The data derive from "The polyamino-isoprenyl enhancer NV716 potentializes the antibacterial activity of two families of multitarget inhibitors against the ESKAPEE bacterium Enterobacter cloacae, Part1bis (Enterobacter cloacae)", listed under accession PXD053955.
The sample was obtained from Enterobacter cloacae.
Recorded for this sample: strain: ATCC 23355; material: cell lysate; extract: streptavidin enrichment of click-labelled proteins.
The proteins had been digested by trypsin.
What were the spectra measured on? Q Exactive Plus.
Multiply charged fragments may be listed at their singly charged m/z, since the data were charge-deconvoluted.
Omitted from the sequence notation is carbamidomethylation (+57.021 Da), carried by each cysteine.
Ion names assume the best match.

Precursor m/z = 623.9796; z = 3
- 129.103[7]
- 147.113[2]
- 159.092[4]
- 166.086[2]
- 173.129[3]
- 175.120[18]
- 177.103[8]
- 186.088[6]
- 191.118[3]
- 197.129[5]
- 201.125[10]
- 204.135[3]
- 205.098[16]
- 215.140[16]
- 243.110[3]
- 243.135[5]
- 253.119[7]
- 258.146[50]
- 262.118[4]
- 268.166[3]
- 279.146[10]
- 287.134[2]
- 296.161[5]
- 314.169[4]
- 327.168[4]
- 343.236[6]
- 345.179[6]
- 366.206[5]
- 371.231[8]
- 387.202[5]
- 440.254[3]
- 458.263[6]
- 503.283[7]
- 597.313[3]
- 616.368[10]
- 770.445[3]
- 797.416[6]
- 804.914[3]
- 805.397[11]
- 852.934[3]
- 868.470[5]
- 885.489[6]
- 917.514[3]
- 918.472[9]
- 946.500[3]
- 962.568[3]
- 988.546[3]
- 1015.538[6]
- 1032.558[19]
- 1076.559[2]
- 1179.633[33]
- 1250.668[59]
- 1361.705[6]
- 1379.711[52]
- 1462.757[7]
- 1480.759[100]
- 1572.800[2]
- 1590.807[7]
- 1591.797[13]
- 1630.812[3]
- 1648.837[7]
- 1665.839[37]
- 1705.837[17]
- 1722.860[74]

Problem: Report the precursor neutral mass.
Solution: Take the m/z, subtract 1.00728, multiply what remains by 3, and you get 1868.917 Da.

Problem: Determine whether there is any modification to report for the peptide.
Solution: No reportable modification.

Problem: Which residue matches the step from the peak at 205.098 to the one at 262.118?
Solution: A difference of 57.020 is observed; it matches glycine (G), residue mass 57.021.

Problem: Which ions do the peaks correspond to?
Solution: 173.129 = internal SL-CO | 175.120 = y1+ | 177.103 = a2+ | 186.088 = internal GQ | 201.125 = internal SL | 205.098 = b2+ | 243.110 = internal GGQ | 262.118 = b3+ | 287.134 = internal GQT | 387.202 = y3+ | 597.313 = y5-NH3+ | 804.914 = y14++ | 852.934 = y16-H2O++ | 868.470 = y8-NH3+ | 885.489 = y8+ | 1015.538 = y9-NH3+ | 1032.558 = y9+ | 1179.633 = y10+ | 1250.668 = y11+ | 1361.705 = y12-H2O+ | 1379.711 = y12+ | 1462.757 = y13-H2O+ | 1480.759 = y13+ | 1590.807 = y14-H2O+ | 1591.797 = y14-NH3+ | 1665.839 = y15+ | 1705.837 = y16-NH3+ | 1722.860 = y16+

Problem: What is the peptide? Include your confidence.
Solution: FGGQTEAFFASLARPDR (99%)

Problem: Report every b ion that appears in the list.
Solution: b2 and b3.